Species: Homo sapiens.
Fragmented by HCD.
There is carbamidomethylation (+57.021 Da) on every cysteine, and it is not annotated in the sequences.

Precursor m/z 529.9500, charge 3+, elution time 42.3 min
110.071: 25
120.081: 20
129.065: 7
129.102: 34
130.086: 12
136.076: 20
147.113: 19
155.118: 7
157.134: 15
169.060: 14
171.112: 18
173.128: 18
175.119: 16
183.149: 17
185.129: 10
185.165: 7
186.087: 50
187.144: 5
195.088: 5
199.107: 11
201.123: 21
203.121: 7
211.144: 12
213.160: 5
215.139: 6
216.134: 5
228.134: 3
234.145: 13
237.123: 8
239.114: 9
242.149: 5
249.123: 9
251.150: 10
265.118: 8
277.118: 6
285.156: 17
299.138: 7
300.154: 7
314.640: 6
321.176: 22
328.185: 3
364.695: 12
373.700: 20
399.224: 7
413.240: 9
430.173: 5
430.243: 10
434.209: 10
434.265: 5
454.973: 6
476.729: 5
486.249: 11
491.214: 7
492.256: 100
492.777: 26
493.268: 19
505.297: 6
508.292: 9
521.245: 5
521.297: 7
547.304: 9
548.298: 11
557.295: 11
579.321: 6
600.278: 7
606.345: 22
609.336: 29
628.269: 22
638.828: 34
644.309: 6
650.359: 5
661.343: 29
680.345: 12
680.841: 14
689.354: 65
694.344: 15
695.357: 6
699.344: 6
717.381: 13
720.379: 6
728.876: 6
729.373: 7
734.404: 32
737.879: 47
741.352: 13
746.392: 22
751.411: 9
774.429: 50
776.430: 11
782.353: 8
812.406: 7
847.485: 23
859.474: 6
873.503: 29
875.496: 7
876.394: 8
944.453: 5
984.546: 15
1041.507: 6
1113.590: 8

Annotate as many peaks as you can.
110.07 [imm. H], 129.10 [y1-H2O], 130.09 [y1-NH3], 136.08 [imm. Y], 147.11 [y1], 183.15 [a2], 211.14 [b2], 216.13 [y2-H2O], 234.15 [y2], 321.18 [y3], 430.17 [internal YEH], 434.27 [y4], 491.21 [internal PTYE], 492.26 [y13+++], 492.78 [y9++], 505.30 [y5], 548.30 [y10-H2O++], 557.30 [y10++], 606.35 [y6], 628.27 [internal PTYEH], 638.83 [y11++], 680.35 [y12-H2O++], 680.84 [y12-NH3++], 689.35 [y12++], 717.38 [y7-NH3], 728.88 [y13-H2O++], 729.37 [y13-NH3++], 734.40 [y7], 737.88 [y13++], 741.35 [b6], 847.49 [y8], 984.55 [y9], 1113.59 [y10]

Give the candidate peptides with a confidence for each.
LPTYEHIQTALSSK
Estimated probability: 99%
Other possibilities: -